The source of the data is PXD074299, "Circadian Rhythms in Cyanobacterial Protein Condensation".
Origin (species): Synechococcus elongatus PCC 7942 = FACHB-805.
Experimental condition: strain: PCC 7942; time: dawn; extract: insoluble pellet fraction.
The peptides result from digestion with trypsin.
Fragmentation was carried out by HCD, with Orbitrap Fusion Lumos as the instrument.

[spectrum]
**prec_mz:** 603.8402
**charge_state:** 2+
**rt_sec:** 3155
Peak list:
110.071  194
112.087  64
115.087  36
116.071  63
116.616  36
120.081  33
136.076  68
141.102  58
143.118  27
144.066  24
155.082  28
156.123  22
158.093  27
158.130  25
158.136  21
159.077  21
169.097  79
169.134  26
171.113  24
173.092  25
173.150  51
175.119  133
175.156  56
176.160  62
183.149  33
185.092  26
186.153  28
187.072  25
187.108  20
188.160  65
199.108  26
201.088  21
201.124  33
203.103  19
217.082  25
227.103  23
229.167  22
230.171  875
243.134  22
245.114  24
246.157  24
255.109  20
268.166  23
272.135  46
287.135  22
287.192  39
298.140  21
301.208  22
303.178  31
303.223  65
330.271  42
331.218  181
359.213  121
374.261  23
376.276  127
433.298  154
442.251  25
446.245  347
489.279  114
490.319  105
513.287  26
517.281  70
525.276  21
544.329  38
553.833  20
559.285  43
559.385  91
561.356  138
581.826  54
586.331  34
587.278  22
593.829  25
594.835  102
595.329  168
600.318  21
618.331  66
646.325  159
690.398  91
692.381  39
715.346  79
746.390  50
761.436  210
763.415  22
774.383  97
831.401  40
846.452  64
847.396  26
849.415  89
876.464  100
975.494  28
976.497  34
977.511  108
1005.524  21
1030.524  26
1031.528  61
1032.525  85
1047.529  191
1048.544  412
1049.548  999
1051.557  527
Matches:
- (+229.16)-TN(+0.98)AEQGK(+229.16) (99%)
Matched intensity: 36%
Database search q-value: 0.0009
Ions assigned: 230.171: intact tag, 303.223: a1, 331.218: b1, 376.276: y1, 433.298: y2, 446.245: b2, 517.281: b3, 544.329: y3-17, 561.356: y3, 594.835: precursor-18^2, 595.329: precursor-17^2, 618.331: a4, 646.325: b4, 690.398: y4, 746.390: a5, 761.436: y5, 774.383: b5, 831.401: b6, 876.464: y6